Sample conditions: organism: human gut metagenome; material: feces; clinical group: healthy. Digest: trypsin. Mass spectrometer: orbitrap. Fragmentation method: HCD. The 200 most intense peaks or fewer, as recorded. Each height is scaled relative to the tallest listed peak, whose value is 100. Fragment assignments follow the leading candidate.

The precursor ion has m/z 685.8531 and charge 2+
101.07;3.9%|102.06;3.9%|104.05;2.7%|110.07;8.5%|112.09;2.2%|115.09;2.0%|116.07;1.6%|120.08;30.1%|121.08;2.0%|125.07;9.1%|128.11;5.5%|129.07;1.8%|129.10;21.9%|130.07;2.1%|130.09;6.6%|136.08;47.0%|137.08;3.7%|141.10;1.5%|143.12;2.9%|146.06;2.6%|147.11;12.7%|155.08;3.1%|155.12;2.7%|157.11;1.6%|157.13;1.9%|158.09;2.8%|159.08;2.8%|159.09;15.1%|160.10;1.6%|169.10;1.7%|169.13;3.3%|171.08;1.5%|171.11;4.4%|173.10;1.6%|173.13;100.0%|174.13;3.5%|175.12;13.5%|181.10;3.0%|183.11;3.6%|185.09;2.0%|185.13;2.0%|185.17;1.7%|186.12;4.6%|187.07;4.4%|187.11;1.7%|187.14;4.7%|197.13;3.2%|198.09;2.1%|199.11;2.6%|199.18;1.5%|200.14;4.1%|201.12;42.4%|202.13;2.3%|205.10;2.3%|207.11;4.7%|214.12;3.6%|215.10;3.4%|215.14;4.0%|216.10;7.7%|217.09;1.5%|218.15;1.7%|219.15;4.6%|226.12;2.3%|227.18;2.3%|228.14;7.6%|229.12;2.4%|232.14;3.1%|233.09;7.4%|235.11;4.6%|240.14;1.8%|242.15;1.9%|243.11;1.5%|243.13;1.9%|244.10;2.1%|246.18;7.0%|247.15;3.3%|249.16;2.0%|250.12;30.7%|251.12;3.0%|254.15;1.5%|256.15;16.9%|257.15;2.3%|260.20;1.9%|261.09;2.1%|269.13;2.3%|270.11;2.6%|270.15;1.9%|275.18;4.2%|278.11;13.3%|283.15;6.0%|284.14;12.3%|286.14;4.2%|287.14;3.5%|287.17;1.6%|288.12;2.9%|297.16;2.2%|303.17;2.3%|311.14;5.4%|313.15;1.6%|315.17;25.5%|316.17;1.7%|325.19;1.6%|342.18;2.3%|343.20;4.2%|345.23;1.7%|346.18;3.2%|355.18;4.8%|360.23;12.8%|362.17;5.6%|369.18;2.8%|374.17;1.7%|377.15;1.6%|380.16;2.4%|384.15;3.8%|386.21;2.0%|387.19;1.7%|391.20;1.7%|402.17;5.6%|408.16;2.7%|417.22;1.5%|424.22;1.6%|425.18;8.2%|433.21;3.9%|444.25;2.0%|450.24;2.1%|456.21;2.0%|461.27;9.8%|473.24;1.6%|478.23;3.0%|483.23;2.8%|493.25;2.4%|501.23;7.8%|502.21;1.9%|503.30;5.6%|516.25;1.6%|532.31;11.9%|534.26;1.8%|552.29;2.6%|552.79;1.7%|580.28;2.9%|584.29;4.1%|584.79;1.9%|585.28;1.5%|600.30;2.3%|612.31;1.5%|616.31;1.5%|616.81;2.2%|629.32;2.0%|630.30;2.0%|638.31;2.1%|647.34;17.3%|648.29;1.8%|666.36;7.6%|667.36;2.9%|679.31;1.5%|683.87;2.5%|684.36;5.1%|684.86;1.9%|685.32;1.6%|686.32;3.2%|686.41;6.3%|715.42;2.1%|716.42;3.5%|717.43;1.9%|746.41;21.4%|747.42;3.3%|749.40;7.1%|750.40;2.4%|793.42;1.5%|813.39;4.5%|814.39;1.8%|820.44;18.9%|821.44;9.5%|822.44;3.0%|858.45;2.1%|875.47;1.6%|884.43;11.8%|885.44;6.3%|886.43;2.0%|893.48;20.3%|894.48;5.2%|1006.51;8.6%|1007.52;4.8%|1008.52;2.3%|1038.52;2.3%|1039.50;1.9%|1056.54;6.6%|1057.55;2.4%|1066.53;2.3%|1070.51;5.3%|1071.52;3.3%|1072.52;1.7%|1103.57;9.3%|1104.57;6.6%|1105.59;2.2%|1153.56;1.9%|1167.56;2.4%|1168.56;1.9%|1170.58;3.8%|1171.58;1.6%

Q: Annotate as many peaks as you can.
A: a2 (173.13), imm(Y) (136.08), b2 (201.12), internal NY-CO (250.12), imm(F) (120.08), b3 (315.17), y1-H2O (129.10), y7 (746.41), y8 (893.48), y6 (647.34), internal NY (278.11), y3 (360.23), y1 (147.11), y5 (532.31), y4 (461.27), internal NYF (425.18), internal TN (216.10), internal LN (228.14), y2 (246.18), y9 (1056.54), y1-NH3 (130.09), internal YF-CO (283.15), internal FVD (362.17), internal DATN (402.17), internal YF (311.14), y8 M+1 (894.48), internal FV-CO (219.15), internal NV-CO (186.12), internal DA (187.07), y3-NH3 (343.20), internal VDA (286.14), internal LN-CO (200.14), internal FVDA (433.21), y10 (1170.58), imm(Y) M+1 (137.08), internal NV (214.12), b2-H2O (183.11), a2 M+1 (174.13), internal ATN (287.14), internal VD (215.10), y7 M+1 (747.42), internal FV (247.15), b4 (478.23), internal NY-CO M+1 (251.12), internal DAT (288.12), internal DA-CO (159.08), internal DAT-H2O (270.11), y9 M+1 (1057.55), b2 M+1 (202.13), internal ATN-H2O (269.13), b3-H2O (297.16), a4 (450.24), internal TN-H2O (198.09), imm(F) M+1 (121.08), y6-H2O (629.32), internal ATNV (386.21), y4-NH3 (444.25), y10-NH3 (1153.56), internal VD-CO (187.11), b3 M+1 (316.17), internal VDAT (387.19), y8-H2O (875.47), y10 M+1 (1171.58), a3 (287.17)

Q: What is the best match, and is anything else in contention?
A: SLNYFVDATNVK
Estimated probability: 99%
Alternative assignments: n/a